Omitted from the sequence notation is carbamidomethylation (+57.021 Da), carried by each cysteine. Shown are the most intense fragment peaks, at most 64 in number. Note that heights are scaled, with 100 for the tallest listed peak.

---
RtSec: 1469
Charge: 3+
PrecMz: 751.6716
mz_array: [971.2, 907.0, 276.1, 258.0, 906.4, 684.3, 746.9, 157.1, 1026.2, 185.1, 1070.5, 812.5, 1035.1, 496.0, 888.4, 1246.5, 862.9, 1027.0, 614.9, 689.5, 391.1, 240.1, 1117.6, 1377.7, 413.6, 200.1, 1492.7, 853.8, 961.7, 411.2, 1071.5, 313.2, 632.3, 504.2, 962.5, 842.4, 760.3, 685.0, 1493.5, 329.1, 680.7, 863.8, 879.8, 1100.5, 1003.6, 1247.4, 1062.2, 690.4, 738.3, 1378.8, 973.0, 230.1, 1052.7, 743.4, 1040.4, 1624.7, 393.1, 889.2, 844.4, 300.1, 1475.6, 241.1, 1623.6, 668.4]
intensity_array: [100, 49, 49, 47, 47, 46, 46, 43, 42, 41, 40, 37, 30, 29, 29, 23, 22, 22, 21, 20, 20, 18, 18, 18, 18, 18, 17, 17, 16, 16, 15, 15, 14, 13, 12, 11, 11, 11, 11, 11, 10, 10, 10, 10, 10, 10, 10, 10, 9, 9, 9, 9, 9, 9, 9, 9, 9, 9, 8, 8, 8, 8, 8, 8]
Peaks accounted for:
- y16^2, 971.2
- y2, 276.1
- y2-H2O, 258.0
- y15^2, 906.4
- y12^2, 746.9
- a2, 157.1
- b2, 185.1
- y18^2, 1070.5
- y13^2, 812.5
- y17^2, 1035.1
- y7, 888.4
- y10, 1246.5
- y14^2, 862.9
- y10-H2O^2, 614.9
- y11^2, 689.5
- y3, 391.1
- y9, 1117.6
- y12, 1492.7
- b3, 313.2
- y5, 632.3
- y4, 504.2
- y6, 760.3
- y9-NH3, 1100.5
- y8, 1003.6
- y10 iso1, 1247.4
- y6-NH3 or b7-H2O, 743.4
- y13 iso1, 1624.7
- y13, 1623.6
Sequence: LAQESTMDMENDKQQLDEK
Probability: 99%
Calculated monoisotopic mass: 2251.9937 Da | Backbone bonds with an ion: 17 of 18 | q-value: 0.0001 | Taxon: Homo sapiens

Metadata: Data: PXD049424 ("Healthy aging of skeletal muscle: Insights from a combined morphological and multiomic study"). This sample is of Homo sapiens origin. Experimental condition: material: skeletal muscle biopsy; clinical group: healthy (no neuromuscular disorder); extract: whole tissue protein lysate, tryptic digest. Proteolysis was carried out with trypsin. Instrument: Orbitrap Fusion Lumos, HCD. Fragment masses are of low resolution, good to about 0.5 m/z.